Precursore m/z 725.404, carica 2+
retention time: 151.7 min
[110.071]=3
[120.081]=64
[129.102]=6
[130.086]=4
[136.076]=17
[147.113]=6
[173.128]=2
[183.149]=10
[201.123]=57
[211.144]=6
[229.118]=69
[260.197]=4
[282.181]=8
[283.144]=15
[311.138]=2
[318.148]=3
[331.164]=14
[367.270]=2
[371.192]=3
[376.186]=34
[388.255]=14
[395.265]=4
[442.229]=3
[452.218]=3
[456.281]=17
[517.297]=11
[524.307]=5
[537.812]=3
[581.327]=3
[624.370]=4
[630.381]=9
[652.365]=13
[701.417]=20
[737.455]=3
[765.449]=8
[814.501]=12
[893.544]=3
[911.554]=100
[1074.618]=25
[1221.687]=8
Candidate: DIFYPLALEGALK
Chance of being right: 0.55
Next best: DLFYPLALEGALK (0.45)
Neutral mass: 1448.793 Da
Annotated peaks under the best match: Imm-F 120.081; y1-H2O 129.102; y1-NH3 130.086; Imm-Y 136.076; y1 147.113; int PL-CO 183.149; a2 201.123; int PL 211.144; b2 229.118; y2 260.197; int PLA 282.181; int FY-CO 283.144; int FY 311.138; int ALEG 371.192; b3 376.186; y4 388.255; int PLAL 395.265; y9^2+ 456.281; y5 517.297; int PLALE 524.307; y10^2+ 537.812; int PLALEG 581.327; y6 630.381; y7 701.417; y8 814.501; y9-H2O 893.544; y9 911.554; y10 1074.618; y11 1221.687

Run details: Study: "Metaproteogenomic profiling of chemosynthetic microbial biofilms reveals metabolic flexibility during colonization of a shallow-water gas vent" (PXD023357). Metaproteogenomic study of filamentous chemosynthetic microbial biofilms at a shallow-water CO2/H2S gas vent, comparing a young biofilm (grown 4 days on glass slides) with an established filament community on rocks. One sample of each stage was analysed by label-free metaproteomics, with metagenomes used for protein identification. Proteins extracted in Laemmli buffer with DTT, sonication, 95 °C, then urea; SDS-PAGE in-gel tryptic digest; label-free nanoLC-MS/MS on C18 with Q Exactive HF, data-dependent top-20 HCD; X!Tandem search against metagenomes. Sample conditions: organism: microbial mat metagenome (Epsilon- and Gammaproteobacteria); material: filamentous microbial biofilm; setting: shallow-water marine gas vent, about 3 m depth; extract: total protein, Laemmli buffer and urea, in-gel trypsin digest; method: label-free nanoLC-MS/MS, C18, Q Exactive HF, data-dependent acquisition. Digestion protease: trypsin.